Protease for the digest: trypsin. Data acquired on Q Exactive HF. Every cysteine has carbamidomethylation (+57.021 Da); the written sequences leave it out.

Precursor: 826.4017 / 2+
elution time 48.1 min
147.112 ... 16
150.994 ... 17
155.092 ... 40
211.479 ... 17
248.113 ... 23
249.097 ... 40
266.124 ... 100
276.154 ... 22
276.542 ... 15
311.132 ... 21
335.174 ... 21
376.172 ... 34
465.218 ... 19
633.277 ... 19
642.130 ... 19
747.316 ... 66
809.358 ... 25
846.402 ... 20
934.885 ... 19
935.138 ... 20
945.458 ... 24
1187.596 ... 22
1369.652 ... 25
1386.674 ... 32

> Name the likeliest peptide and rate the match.
HQQALEVVNNNEEK (confidence 99%)

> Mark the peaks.
266.124,b2
747.316,y6
249.097,b2-NH3
376.172,b3-H2O
1386.674,y12
1369.652,y12-NH3
945.458,y8
248.113,b2-H2O
1187.596,y10
276.154,y2
846.402,y7
465.218,b4
633.277,y5
147.112,y1

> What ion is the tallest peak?
m/z 266.124 is identified as b2, representing the first 2 residues (HQ), charge 1+.

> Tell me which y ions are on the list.
y1, y2, y5, y6, y7, y8, y10 and y12.

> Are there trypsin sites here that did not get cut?
The peptide contains none.